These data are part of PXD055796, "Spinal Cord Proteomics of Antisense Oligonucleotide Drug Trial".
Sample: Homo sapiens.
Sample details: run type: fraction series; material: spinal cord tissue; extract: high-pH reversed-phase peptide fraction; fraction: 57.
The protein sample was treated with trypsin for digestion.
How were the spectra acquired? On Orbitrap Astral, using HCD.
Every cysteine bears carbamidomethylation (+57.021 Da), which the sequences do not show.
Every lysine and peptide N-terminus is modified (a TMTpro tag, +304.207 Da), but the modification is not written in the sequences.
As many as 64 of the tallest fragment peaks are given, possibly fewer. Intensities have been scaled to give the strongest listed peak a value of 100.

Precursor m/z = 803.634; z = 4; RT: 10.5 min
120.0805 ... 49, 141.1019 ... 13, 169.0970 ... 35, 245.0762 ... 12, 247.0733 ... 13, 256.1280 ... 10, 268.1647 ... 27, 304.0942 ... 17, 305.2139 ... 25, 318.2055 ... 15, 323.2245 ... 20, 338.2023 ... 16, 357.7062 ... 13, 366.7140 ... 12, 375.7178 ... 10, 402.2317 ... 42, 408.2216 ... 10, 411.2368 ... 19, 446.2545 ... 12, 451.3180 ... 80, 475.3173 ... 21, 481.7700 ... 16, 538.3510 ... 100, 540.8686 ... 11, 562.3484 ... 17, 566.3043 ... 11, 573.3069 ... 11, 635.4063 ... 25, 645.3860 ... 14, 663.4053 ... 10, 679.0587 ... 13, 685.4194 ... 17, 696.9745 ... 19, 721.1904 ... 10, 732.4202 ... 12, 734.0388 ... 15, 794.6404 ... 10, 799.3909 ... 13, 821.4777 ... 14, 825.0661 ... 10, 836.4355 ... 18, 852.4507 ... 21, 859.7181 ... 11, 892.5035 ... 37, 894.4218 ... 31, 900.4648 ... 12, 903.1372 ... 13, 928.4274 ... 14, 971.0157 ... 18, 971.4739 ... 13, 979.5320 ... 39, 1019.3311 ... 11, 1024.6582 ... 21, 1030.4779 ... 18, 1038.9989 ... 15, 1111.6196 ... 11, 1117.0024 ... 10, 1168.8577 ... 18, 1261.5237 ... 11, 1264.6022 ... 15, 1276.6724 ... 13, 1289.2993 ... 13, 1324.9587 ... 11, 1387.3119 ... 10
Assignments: imm. F = 120.0805, ASP internal = 256.1280, PAV internal = 268.1647, GMD internal = 304.0942, intact tag = 305.2139, y1 = 451.3180, b2 = 475.3173, y2 = 538.3510, b3 = 562.3484, a4 = 635.4063, b4-H2O = 645.3860, b4 = 663.4053, y3 = 685.4194, b5-H2O = 732.4202, prec-NH3(4+) = 799.3909, b6 = 821.4777, b7 = 892.5035, b8 = 979.5320, y18(2+) = 1117.0024
Best candidate: GISTSAASPAVGTVGMDMDEDDDFSK (0.90)
Formula: C122[13C]14H217N29[15N]4O51S2
Calculated monoisotopic mass: 3210.5194 Da
Bond coverage: 9 of 25
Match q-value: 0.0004
Protein match: Apolipoprotein B-100 (APOB, P04114)
Order not shown by the fragments: G1-I2, S5-A6, P9-D23